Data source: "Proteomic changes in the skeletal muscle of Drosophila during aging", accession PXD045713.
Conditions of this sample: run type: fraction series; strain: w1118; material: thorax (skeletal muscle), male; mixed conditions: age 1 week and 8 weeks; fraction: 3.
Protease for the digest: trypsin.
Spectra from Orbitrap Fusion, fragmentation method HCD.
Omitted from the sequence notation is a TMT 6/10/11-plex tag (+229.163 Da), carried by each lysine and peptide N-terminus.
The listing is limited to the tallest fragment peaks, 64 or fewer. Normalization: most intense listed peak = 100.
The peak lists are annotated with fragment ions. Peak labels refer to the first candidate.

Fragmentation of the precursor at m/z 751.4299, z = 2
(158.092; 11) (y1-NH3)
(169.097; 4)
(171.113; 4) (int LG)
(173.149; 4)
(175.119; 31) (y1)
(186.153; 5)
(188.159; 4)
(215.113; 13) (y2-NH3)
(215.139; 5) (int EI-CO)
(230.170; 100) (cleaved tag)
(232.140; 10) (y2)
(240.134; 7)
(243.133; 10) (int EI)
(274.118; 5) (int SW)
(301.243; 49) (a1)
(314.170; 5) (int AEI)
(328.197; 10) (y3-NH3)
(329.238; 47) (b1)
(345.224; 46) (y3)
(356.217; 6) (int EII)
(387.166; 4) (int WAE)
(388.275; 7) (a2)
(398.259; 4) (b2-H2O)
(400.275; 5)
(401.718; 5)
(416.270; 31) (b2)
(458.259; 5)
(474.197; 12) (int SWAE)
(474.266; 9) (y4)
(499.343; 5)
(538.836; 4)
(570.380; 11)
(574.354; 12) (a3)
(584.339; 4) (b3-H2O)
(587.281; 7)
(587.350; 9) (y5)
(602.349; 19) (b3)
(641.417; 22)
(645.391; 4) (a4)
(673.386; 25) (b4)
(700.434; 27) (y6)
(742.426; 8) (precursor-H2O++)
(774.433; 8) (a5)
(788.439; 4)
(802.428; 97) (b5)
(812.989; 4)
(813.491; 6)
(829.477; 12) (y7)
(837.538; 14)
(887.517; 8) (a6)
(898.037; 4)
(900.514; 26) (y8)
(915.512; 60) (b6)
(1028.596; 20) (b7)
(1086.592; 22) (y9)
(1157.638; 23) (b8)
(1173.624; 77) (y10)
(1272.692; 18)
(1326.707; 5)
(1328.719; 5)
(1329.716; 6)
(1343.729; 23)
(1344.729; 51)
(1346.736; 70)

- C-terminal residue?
  R = arginine.

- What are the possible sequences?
  1. VSWAEIIELGR [99%]

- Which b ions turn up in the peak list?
  b1, b2, b3, b4, b5, b6, b7 and b8.

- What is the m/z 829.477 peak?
  The ion observed at m/z 829.477 is y7. It represents the last 7 residues (EIIELGR), charge 1+.

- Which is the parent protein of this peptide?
  Fatty acyl-CoA reductase (Dmel\CG1441, Q7K3T3), residues 340 to 350.

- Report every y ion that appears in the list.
  y1, y2, y3, y4, y5, y6, y7, y8, y9 and y10.